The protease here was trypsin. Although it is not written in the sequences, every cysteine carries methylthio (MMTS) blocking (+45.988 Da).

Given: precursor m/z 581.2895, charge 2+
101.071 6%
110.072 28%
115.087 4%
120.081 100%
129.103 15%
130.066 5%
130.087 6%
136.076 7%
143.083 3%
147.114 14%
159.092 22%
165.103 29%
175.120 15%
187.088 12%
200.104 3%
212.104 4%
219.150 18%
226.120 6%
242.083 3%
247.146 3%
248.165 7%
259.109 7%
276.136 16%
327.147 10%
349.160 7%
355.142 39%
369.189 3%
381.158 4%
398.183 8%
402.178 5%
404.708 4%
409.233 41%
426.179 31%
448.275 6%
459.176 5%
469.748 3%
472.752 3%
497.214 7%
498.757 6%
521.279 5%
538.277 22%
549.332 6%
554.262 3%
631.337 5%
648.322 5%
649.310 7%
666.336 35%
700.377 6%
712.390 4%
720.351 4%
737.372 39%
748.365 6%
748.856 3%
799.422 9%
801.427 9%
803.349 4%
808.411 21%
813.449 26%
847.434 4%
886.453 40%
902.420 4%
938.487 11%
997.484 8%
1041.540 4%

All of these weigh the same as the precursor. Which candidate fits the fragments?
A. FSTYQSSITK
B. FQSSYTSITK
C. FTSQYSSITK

Answer: B (FQSSYTSITK).

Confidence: fairly confident
Fragment assignments:
Imm-F: 120.081
y8: 886.453
b2: 276.136
y1-H2O: 129.103
y1: 147.114
y7: 799.422
y9-NH3: 997.484
y2: 248.165
Imm-Y: 136.076
b2-NH3: 259.109
y5: 549.332
Imm-Q: 101.071
y1-NH3: 130.087
y4: 448.275
y9-H2O++: 498.757
y6: 712.390